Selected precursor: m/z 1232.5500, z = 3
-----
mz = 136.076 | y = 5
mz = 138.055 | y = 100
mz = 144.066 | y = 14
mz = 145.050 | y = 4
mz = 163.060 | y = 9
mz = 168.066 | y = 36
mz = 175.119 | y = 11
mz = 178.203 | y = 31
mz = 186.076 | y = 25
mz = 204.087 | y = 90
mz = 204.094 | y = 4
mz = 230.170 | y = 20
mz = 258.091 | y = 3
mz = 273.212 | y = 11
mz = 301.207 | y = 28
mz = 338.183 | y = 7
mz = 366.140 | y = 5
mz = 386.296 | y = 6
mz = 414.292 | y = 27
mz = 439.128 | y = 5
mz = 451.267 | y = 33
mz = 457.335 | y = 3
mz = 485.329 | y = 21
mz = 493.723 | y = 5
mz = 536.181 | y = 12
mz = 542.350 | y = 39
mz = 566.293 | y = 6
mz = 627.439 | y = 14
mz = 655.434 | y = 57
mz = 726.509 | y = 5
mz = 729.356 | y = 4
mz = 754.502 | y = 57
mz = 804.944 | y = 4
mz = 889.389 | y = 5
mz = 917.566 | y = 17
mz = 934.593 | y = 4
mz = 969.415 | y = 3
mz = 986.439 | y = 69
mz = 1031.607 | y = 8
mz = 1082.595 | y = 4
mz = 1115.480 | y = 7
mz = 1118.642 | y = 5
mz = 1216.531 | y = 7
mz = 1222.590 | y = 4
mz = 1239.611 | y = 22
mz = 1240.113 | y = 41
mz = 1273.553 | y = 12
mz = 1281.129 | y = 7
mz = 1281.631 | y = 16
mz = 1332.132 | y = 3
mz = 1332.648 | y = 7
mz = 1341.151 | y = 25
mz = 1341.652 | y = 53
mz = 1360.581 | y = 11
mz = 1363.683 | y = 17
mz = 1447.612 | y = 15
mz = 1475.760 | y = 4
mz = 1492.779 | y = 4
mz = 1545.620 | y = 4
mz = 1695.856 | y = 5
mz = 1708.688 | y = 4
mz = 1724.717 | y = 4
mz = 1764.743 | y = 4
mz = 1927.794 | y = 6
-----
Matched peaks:
- y1, 175.119
- y2, 338.183
- y3, 451.267
- y4, 566.293
- y5, 729.356
- y6, 889.389
- y7, 986.439
- y7 2+, 493.723
- y8, 1115.480
- y9, 1216.531
- y10, 1273.553
- y11, 1360.581
- y12, 1447.612
- y14, 1724.717
- b1, 301.207
- b2, 414.292
- b3, 485.329
- b4, 542.350
- b5, 655.434
- b6, 754.502
- b7, 917.566
- b8, 1031.607
- b9, 1118.642
- b13, 1492.779
- y7-NH3, 969.415
- b13-NH3, 1475.760
- a1, 273.212
- a2, 386.296
- a3, 457.335
- a5, 627.439
- a6, 726.509
- ox HexNAc fragment, 138.055
- ox HexNAc fragment, 144.066
- ox HexNAc-2H2O, 168.066
- ox HexNAc-H2O, 186.076
- ox HexNAc, 204.087
- ox HexHexNAc, 366.140
- Y0 2+, 1239.611
- Y1 2+, 1341.151
- int PC[Carbamidomethyl], 258.091
- int C[Carbamidomethyl]YD, 439.128
- int PC[Carbamidomethyl]YD, 536.181
- immonium Y, 136.076
- whole tag, 230.170
- Y0 2+ isotope, 1240.113
- Y1 2+ isotope, 1341.652
ID: [TMT6plex]-ALAGLVYN[Glycan:HexNAc2Hex5]SSGTEPC[Carbamidomethyl]YDIYR selected as M+1
Conf.: 90%
Other possibilities: none
Molecular formula: C153[13C]4H245N28[15N]O70S
Share of listed intensity explained: 88%
Cleavages seen: 19 of 19
Neutral mass: 3694.628 Da (M+1 peak)
Residues whose order the peaks leave open: none

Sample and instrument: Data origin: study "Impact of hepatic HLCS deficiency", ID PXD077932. The sample was obtained from Mus musculus. Experimental condition: run type: fraction series; material: liver; genotype: Hlcs floxed; time: 24 h fasted; tmt mix: eGFP-injected control and iCre-injected Hlcs liver knockout; fraction: 6. The peptides result from digestion with trypsin. Peptides were fragmented with HCD and the spectra were recorded on Orbitrap Fusion Lumos.